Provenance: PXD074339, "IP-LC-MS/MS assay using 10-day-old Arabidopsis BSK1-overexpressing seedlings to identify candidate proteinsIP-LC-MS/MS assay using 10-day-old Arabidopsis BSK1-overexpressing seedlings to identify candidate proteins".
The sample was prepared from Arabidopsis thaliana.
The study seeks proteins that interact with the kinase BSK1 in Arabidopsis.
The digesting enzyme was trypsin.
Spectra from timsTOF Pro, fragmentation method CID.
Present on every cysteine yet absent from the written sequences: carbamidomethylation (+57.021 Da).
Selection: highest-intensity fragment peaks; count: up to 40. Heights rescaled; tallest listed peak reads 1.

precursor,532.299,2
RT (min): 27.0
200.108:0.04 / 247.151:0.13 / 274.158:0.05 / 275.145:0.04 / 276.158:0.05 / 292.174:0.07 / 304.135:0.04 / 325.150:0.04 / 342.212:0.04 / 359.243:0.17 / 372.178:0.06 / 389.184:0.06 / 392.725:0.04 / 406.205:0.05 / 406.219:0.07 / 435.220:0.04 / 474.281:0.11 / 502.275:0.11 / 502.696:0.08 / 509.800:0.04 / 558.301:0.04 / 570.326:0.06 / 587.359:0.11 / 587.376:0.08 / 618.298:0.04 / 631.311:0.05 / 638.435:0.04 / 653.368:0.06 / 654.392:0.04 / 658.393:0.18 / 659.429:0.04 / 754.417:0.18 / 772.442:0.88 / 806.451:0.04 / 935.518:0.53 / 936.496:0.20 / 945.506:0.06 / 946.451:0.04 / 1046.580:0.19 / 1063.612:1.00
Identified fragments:
359.243 → y3 +ALR
587.359 → y5 +LD
658.393 → y6 +A
772.442 → y7 +N
935.518 → y8 +Y
406.205 → b3 +KYN
342.212 → y3-NH3
570.326 → y5-NH3
754.417 → y7-H2O
274.158 → b2-H2O
275.145 → b2-NH3
389.184 → b3-NH3
Putative IDs:
* KYNALDALR [98%]
PTMs: none
Formula: C47H78N14O14
Calculated monoisotopic mass: 1062.5822 Da
Explained intensity: 45%
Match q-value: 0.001
Stretches of unproven order: L5-D6, A7-R9